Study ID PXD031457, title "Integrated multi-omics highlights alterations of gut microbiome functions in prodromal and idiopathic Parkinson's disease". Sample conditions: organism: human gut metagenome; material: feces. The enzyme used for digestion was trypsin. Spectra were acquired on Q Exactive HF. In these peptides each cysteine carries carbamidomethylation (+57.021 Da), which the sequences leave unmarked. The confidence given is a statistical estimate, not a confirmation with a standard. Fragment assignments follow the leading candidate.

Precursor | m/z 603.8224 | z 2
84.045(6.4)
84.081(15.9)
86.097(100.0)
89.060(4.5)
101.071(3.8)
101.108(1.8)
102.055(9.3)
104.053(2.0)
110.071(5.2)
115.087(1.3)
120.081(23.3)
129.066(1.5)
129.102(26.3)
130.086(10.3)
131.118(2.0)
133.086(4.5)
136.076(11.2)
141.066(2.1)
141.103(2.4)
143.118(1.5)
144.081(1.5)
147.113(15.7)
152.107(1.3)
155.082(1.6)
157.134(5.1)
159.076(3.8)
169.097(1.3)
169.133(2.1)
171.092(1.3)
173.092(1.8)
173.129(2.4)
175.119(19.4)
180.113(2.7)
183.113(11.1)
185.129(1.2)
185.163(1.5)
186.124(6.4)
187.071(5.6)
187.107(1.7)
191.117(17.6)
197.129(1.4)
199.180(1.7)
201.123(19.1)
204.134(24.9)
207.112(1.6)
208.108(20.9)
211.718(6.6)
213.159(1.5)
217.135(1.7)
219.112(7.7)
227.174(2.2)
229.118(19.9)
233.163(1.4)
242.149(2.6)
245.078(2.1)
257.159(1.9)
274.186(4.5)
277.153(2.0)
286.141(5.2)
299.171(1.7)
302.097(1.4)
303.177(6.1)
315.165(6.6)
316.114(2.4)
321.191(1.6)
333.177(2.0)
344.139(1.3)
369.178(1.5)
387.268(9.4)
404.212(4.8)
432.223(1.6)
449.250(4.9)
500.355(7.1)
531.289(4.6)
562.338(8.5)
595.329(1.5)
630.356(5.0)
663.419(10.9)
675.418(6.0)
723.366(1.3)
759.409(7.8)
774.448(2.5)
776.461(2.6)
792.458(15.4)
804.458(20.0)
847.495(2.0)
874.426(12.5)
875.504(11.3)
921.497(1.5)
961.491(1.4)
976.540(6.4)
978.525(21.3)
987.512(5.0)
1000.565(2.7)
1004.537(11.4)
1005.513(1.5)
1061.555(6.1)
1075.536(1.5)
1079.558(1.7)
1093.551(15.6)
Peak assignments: 175.12 y1 +R, 274.19 y2 +V, 387.27 y3 +I, 500.36 y4 +I, 663.42 y5 +Y, 792.46 y6 +E, 921.50 y7 +E, 978.53 y8 +G, 1093.55 y9 +D, 229.12 b2 +LD, 286.14 b3 +G, 257.16 y2-NH3, 774.45 y6-H2O, 961.49 y8-NH3, 1075.54 y9-H2O, 201.12 a2, 302.10 internal DGE, 316.11 internal GEE, 84.05 imm. E-H2O, 86.10 imm. L/I, 102.06 imm. E, 136.08 imm. Y
Leading candidate: LDGEEYIIVR (99%)
Modifications: none
Chemical formula: C54H87N13O18
Monoisotopic mass: 1205.6292 Da
Mass error: +0.9 ppm
Bond coverage: 9 of 9
Measured neutral mass: 1205.630 Da
Stretches of unproven order: none